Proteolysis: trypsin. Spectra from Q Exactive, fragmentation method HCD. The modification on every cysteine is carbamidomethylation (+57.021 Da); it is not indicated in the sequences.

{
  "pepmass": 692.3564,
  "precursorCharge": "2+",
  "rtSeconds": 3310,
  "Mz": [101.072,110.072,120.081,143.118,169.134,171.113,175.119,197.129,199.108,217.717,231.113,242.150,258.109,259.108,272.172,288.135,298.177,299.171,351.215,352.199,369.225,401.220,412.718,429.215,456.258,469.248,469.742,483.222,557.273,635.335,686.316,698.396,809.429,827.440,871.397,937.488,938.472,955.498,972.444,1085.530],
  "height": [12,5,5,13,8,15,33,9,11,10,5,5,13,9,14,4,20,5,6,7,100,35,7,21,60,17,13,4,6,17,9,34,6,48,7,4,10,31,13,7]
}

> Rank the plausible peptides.
1) (-17.03)-QFGLQEK(+114.04)SPPR	confident, 99%

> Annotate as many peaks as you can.
y1 +R (175.119), y2 +P (272.172), y3 +P (369.225), y4 +S (456.258), y5 +K(+114.04) (698.396), y6 +E (827.440), y7 +Q (955.498), b2 +(-17.03)-QF (259.108), b4 +GL (429.215), b5 +Q (557.273), b6 +E (686.316), y3-H2O (351.215), y3-NH3 (352.199), y6-H2O (809.429), y7-H2O (937.488), y7-NH3 (938.472), y7-H2O++ (469.248), y7-NH3++ (469.742), a2 (231.113), a3 (288.135), a4 (401.220), internal GL-CO (143.118), internal GL (171.113), internal LQ (242.150), internal QE (258.109), internal GLQ (299.171), Imm-Q (101.072), Imm-F (120.081)